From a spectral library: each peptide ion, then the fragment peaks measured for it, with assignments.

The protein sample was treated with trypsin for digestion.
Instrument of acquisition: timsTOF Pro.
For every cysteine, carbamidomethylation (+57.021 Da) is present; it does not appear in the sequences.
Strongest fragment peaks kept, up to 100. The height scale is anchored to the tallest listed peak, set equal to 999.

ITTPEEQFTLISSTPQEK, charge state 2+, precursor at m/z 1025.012
{201.121, 79}
{298.169, 89} b3-H2O
{318.214, 58}
{331.177, 35}
{350.175, 53}
{359.136, 60}
{456.194, 18}
{471.256, 69}
{483.254, 67} y4-H2O
{501.254, 207} y4
{521.270, 39}
{537.289, 61}
{591.313, 73}
{602.294, 64}
{603.320, 56}
{605.340, 55}
{650.753, 69}
{651.209, 43}
{671.321, 44} b6
{672.321, 59} y6-NH3
{689.340, 41} y6
{690.354, 83}
{696.310, 36}
{718.883, 95}
{730.844, 63}
{732.302, 69}
{736.348, 17}
{747.362, 34}
{775.577, 34}
{776.363, 77}
{776.379, 66} y7
{777.376, 93}
{778.258, 50}
{787.412, 77}
{799.372, 45} b7
{800.383, 78}
{818.417, 33}
{833.357, 85}
{845.392, 71}
{861.417, 52}
{867.427, 231} y15++
{867.444, 15}
{868.412, 93}
{868.437, 253}
{870.467, 23}
{889.451, 24} y8
{891.451, 39}
{908.943, 53} y16-H2O++
{909.434, 18} y16-NH3++
{917.964, 62} y16++
{918.452, 69} a8
{918.950, 116}
{920.919, 21}
{935.386, 17}
{945.576, 44}
{946.435, 51} b8
{950.065, 26}
{955.466, 36}
{969.511, 46}
{975.007, 70}
{993.986, 28}
{1001.862, 33}
{1002.539, 46} y9
{1007.009, 58}
{1007.505, 136}
{1012.519, 57}
{1017.499, 73}
{1026.955, 164}
{1026.990, 83}
{1027.045, 999}
{1027.318, 29}
{1027.456, 265}
{1027.972, 60}
{1029.727, 22}
{1074.523, 34}
{1103.580, 27} y10
{1144.572, 23}
{1217.596, 33}
{1238.603, 50}
{1250.624, 24}
{1251.651, 58}
{1256.627, 57} b11-NH3
{1429.700, 45} b13-H2O
Estimated confidence: high

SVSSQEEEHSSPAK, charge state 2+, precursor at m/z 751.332
{274.132, 83}
{303.128, 71} internal-SSQ
{315.201, 292} y3
{316.101, 83}
{319.157, 107}
{402.231, 228} y4
{412.177, 141}
{421.121, 65}
{450.173, 65}
{471.214, 204} b5-H2O
{471.249, 90} y5-H2O
{480.208, 87}
{482.756, 101}
{489.262, 74} y5
{490.222, 58}
{498.222, 128} y9-H2O++
{511.653, 72}
{552.199, 100}
{561.214, 65}
{562.242, 94} y10-H2O++
{564.123, 141}
{591.216, 94}
{592.267, 91}
{595.665, 88}
{600.261, 162} b6-H2O
{601.629, 87}
{605.748, 101}
{605.772, 139} y11-H2O++
{611.640, 61}
{614.771, 512} y11++
{621.144, 91}
{626.318, 577} y6
{626.511, 84}
{631.760, 117}
{635.225, 99}
{644.154, 62}
{645.227, 84}
{649.054, 69}
{649.282, 254} y12-H2O++
{649.773, 111} y12-NH3++
{650.648, 99}
{650.778, 129}
{651.629, 62}
{652.622, 79}
{652.635, 91}
{658.289, 999} y12++
{661.742, 102}
{666.168, 124}
{667.260, 101}
{685.300, 83}
{698.294, 66}
{699.310, 124} y13-NH3++
{700.614, 65}
{712.806, 107}
{714.596, 59}
{721.319, 112}
{729.387, 77}
{737.370, 67} y7-H2O
{738.818, 100}
{742.330, 316} parent-H2O++
{742.816, 206} parent-NH3++
{747.306, 71} b7
{753.826, 89}
{753.865, 85}
{753.948, 64}
{755.367, 242} y7
{756.359, 124}
{816.192, 69}
{825.153, 59}
{831.346, 57}
{835.228, 80}
{884.406, 487} y8
{886.390, 99}
{886.861, 92}
{888.519, 68}
{908.410, 95}
{966.330, 91}
{983.350, 198}
{995.420, 83} b9-H2O
{995.435, 78} y9-H2O
{997.399, 71}
{1002.372, 97}
{1013.422, 62} b9
{1013.438, 162} y9
{1014.467, 181}
{1015.399, 78}
{1015.445, 119}
{1060.378, 96}
{1075.218, 73}
{1095.603, 81}
{1170.461, 175} b11-NH3
{1170.492, 68}
{1175.469, 95}
{1188.469, 287}
{1228.511, 143}
{1228.541, 61} y11
{1230.543, 82}
{1315.569, 344} y12
{1318.579, 55}
{1355.582, 56} b13
Estimated confidence: high